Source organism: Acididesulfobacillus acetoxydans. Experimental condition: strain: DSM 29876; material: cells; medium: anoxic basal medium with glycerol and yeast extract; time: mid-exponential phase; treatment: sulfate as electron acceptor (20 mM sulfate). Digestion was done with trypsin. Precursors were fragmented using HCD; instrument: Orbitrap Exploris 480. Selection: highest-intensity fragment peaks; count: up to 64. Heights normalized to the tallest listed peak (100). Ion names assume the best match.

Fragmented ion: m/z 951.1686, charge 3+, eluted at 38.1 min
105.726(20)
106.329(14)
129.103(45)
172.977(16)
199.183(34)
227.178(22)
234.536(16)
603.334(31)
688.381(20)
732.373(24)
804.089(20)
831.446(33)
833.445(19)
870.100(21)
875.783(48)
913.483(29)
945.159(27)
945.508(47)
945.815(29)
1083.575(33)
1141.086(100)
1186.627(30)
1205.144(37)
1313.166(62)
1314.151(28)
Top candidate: not identified
Precursor neutral mass: 2850.484 Da